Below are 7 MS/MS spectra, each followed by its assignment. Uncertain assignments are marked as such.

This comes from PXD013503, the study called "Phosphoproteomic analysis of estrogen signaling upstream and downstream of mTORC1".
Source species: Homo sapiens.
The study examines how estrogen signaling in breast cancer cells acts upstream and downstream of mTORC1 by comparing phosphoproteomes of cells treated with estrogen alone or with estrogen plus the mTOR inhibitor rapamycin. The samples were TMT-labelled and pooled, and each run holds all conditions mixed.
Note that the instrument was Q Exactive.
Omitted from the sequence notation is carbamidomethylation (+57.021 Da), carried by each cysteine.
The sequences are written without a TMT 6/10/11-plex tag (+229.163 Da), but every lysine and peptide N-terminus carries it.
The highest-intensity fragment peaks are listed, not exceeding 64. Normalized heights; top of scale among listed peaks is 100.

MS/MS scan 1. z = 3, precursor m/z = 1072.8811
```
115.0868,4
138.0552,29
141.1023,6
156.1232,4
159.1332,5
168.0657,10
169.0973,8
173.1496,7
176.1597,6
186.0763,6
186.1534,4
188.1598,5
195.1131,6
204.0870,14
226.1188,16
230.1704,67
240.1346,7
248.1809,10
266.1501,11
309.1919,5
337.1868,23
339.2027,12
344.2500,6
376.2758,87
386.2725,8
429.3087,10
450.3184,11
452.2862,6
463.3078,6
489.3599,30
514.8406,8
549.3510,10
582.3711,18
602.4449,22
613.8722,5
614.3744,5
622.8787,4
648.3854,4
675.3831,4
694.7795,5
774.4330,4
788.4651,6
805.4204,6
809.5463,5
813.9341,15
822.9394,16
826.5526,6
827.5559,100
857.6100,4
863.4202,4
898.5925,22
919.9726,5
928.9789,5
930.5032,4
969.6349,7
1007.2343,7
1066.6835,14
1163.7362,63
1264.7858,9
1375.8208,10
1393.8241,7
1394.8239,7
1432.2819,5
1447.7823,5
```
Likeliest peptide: not identified
Observed mass: 3215.621 Da

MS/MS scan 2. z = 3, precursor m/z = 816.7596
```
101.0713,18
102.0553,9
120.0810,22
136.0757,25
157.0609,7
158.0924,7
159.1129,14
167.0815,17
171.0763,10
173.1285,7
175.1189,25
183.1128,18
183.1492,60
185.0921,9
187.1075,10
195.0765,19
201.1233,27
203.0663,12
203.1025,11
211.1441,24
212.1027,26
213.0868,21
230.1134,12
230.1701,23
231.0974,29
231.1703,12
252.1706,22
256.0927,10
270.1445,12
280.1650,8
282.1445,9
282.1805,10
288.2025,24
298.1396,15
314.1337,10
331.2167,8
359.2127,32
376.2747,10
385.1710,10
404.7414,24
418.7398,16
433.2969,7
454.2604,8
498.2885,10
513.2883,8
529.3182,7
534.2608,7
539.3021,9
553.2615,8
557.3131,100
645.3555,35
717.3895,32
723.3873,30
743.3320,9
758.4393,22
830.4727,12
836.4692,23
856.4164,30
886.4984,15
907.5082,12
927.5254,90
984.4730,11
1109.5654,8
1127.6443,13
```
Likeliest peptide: no reliable match
Observed mass: 2447.257 Da

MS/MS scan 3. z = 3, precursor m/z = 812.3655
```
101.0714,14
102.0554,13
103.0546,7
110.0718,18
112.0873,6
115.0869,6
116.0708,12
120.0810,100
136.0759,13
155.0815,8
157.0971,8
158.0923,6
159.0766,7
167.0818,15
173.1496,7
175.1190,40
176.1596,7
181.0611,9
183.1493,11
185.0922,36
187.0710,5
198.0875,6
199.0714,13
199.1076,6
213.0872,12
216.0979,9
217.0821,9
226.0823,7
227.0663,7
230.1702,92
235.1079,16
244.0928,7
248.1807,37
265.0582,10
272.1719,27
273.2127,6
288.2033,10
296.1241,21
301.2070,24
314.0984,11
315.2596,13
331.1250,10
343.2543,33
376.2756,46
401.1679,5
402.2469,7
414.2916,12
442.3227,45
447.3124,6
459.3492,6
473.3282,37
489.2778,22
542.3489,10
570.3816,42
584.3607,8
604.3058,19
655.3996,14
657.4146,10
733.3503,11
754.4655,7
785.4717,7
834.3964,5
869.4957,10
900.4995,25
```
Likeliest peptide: IVQSQDFTDGS(ph)NTEDSNLR [55%]; or IVQSQDFT(ph)DGSNTEDSNLR [35%]
Positional isomers that this scan does not fully resolve.
Protein match: Early estrogen-induced gene 1 protein (EEIG1, Q5T9C2); Observed mass: 2434.075 Da
Fragment annotation, assuming the first: {"imm(F)": 120.0810, "cleaved tag": 230.1702, "b2": 442.3227, "b3": 570.3816, "y1": 175.1190, "b1": 343.2543, "b6": 900.4995, "y4": 489.2778, "y5": 604.3058, "imm(Q)": 101.0714, "imm(E)": 102.0554, "a1": 315.2596, "y6": 733.3503, "internal-SQD": 331.1250, "y2": 288.2033, "b4": 657.4146, "b5": 785.4717, "y3": 402.2469, "y1-NH3": 158.0923, "imm(R-NH3)": 112.0873, "y7": 834.3964}

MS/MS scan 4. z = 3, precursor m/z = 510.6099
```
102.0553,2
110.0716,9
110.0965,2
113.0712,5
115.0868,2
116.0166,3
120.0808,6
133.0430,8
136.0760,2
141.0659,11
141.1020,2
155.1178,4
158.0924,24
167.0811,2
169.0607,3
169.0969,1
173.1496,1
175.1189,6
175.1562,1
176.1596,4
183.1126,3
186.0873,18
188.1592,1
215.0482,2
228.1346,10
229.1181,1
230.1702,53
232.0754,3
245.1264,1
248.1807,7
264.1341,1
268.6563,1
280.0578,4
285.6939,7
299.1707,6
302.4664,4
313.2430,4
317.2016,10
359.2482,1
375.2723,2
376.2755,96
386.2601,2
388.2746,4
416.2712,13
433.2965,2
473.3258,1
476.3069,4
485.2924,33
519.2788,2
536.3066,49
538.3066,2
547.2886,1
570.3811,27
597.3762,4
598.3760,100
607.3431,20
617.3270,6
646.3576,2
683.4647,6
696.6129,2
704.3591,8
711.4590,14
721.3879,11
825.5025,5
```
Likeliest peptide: SVS(ph)LLNACK [99%]
Modifications: phosphorylation on S3; Molecular formula: C57[13C]8H115N14[15N]2O21PS; Share of listed intensity explained: 75%; Observed mass: 1528.808 Da
Fragment annotation: {"b4-H3PO4": 598.3760, "y1": 376.2755, "cleaved tag": 230.1702, "y2": 536.3066, "b3-H3PO4": 485.2924, "internal-NA-CO": 158.0924, "y3": 607.3431, "internal-NA": 186.0873, "b5-H3PO4": 711.4590, "b2": 416.2712, "y4": 721.3879, "internal-LN": 228.1346, "b1": 317.2016, "y4-NH3": 704.3591, "imm(C(cam))": 133.0430, "internal-LNA": 299.1707, "b6-H3PO4": 825.5025, "a2": 388.2746, "internal-AC": 232.0754, "y2-NH3": 519.2788, "y2(2+)": 268.6563, "y1-NH3": 359.2482}

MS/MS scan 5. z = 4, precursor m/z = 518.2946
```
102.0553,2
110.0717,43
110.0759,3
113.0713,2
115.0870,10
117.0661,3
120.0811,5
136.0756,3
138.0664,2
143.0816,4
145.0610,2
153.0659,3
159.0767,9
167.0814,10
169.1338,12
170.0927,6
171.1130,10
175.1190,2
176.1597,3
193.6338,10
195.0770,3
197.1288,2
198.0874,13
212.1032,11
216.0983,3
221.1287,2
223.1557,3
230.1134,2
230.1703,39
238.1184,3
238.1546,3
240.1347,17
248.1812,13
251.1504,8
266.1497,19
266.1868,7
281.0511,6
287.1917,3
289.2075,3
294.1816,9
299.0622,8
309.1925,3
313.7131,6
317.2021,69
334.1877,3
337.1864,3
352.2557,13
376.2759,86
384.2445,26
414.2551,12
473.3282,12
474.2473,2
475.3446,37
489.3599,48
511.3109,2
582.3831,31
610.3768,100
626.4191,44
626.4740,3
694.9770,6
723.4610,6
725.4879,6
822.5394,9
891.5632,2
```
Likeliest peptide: no confident match
Observed mass: 2069.149 Da

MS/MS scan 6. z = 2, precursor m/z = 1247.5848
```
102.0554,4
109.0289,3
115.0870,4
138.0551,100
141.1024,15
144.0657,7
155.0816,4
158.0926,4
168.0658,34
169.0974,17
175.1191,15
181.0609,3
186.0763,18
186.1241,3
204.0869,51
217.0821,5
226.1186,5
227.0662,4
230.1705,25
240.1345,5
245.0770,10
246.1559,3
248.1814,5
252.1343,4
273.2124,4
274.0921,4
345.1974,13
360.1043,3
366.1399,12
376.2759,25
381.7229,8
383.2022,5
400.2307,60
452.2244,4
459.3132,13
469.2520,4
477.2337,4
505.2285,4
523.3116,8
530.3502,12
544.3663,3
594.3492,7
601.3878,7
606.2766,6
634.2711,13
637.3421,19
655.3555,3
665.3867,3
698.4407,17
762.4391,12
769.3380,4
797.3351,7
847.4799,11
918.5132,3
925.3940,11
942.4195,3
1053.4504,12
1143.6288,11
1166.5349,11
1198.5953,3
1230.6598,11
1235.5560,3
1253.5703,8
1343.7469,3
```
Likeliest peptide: DCEYQQISPGAAPLPAS(ph)PGAR [99%]
Modifications: phosphorylation on S17; Molecular formula: C101[13C]4H166N28[15N]O37PS; Share of listed intensity explained: 40%; Protein match: Palmitoyltransferase ZDHHC18 (ZDHHC18, Q9NUE0); Observed mass: 2493.155 Da
Fragment annotation: {"y4": 400.2307, "cleaved tag": 230.1705, "y7-H3PO4": 637.3421, "y1": 175.1191, "b3": 634.2711, "b1": 345.1974, "b6": 1053.4504, "y14-H3PO4": 1230.6598, "y13-H3PO4": 1143.6288, "y9-H3PO4": 847.4799, "b5": 925.3940, "b7": 1166.5349, "b8": 1253.5703, "b4": 797.3351, "a3": 606.2766, "internal-PGA": 226.1186, "internal-AAP": 240.1345, "y4-NH3": 383.2022, "b2": 505.2285, "imm(E)": 102.0554, "a4": 769.3380, "a2": 477.2337, "y1-NH3": 158.0926, "y5-H3PO4": 469.2520, "y10-H3PO4": 918.5132, "parent-H3PO4(2+)": 1198.5953, "b8-H2O": 1235.5560, "y15-H3PO4": 1343.7469, "y2": 246.1559}

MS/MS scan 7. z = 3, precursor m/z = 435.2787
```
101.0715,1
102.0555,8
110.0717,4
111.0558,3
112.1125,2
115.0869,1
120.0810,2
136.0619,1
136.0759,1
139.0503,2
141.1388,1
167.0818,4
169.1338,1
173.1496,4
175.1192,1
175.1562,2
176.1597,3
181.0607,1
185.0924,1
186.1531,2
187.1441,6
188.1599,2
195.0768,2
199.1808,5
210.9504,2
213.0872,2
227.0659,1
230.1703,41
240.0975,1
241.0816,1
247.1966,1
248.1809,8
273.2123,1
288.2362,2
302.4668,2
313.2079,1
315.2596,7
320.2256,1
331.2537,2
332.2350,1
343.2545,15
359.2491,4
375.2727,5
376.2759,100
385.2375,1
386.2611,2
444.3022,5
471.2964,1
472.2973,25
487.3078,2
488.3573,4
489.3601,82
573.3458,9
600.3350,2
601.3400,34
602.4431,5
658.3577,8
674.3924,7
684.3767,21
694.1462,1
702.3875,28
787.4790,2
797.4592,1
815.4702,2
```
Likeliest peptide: TLEELLK [75%]; or EELTLIK [15%]
Observed mass: 1302.814 Da
Fragment annotation, assuming the first: {"y1": 376.2759, "y2": 489.3601, "cleaved tag": 230.1703, "b4": 702.3875, "b4-H2O": 684.3767, "b3": 573.3458, "imm(E)": 102.0555, "a4": 674.3924, "b2": 444.3022, "y3": 602.4431, "y1-NH3": 359.2491, "b5": 815.4702, "a5": 787.4790, "y6(2+)": 487.3078, "b5-H2O": 797.4592}